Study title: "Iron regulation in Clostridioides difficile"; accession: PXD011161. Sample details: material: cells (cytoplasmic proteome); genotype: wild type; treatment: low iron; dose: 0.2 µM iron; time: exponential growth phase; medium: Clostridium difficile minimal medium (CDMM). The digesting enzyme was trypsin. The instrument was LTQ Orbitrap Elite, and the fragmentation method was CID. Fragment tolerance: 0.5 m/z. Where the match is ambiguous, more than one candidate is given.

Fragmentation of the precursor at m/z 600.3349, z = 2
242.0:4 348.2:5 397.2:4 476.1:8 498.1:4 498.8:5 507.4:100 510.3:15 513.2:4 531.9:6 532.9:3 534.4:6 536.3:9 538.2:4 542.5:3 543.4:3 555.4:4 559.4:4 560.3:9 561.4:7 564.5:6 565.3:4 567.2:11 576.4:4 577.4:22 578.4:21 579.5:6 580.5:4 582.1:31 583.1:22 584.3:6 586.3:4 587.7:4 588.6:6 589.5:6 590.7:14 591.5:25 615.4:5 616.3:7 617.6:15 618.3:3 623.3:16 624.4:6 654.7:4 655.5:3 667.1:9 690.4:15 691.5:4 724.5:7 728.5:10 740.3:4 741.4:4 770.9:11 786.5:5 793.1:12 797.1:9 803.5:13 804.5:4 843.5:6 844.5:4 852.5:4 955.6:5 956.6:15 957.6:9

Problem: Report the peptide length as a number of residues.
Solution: Length: 11 residues.

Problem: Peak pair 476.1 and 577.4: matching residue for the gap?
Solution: Gap: 101.3 | Match: threonine (T) | Residue mass: 101.0

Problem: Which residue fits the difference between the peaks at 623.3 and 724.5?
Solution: Taking the difference yields 101.2, in agreement with threonine (T), residue mass 101.0.

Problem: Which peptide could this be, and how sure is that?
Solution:
1. DAPILLTQSNK (prob. 99%)

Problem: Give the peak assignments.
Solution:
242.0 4 none
348.2 5 y3
397.2 4 b4
476.1 8 y4
498.1 4 none
498.8 5 none
507.4 100 y9^2+
510.3 15 b5
513.2 4 none
531.9 6 none
532.9 3 none
534.4 6 none
536.3 9 none
538.2 4 none
542.5 3 none
543.4 3 none
555.4 4 none
559.4 4 none
560.3 9 y5-NH3
561.4 7 none
564.5 6 none
565.3 4 none
567.2 11 none
576.4 4 none
577.4 22 y5
578.4 21 none
579.5 6 none
580.5 4 none
582.1 31 none
583.1 22 none
584.3 6 none
586.3 4 none
587.7 4 none
588.6 6 none
589.5 6 none
590.7 14 none
591.5 25 prec-H2O^2+
615.4 5 none
616.3 7 none
617.6 15 none
618.3 3 none
623.3 16 b6
624.4 6 b6 isotope
654.7 4 none
655.5 3 none
667.1 9 none
690.4 15 y6
691.5 4 y6 isotope
724.5 7 b7
728.5 10 none
740.3 4 none
741.4 4 none
770.9 11 none
786.5 5 y7-NH3
793.1 12 none
797.1 9 none
803.5 13 y7
804.5 4 y7 isotope
843.5 6 none
844.5 4 none
852.5 4 b8
955.6 5 none
956.6 15 none
957.6 9 none